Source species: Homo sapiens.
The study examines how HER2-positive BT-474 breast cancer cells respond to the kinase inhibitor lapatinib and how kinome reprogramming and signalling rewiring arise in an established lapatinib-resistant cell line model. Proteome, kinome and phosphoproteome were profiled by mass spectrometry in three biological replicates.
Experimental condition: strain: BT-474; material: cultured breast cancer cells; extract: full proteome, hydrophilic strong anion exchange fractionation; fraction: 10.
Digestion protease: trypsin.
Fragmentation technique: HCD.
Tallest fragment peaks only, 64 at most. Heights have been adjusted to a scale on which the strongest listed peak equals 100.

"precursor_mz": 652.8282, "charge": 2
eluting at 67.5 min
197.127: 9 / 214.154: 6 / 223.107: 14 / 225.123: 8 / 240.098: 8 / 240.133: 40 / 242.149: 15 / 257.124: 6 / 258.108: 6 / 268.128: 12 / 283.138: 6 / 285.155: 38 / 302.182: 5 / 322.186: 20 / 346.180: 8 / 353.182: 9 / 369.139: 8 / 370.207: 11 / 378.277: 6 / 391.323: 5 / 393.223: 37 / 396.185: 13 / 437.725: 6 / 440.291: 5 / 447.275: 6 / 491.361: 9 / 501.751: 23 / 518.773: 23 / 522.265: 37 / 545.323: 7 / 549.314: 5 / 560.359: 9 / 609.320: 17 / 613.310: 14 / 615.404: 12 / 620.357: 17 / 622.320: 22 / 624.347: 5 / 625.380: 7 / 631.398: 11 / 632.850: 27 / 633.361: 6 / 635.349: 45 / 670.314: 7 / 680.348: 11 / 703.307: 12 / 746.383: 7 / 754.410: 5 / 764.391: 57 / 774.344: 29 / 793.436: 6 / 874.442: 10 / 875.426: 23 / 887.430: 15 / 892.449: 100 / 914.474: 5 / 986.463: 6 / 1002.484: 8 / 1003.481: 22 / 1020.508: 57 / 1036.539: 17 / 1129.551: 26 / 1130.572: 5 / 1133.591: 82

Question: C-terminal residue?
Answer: Arginine, R.

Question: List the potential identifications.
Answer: (+43.01)-QLQQELEAFR
P(correct): 99%
Could also be: nothing close

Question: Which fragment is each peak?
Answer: 322.186 y2, 393.223 y3, 522.265 y4, 635.349 y5, 764.391 y6, 892.449 y7, 1020.508 y8, 1133.591 y9, 285.155 b2, 670.314 b5, 746.383 y6-H2O, 874.442 y7-H2O, 875.426 y7-NH3, 437.725 y7-H2O++, 1003.481 y8-NH3, 501.751 y8-H2O++, 268.128 b2-NH3, 396.185 b3-NH3, 214.154 internal LQ-CO, 240.098 internal QE-H2O, 242.149 internal LQ, 257.124 internal QQ, 258.108 internal QE, 370.207 internal LQQ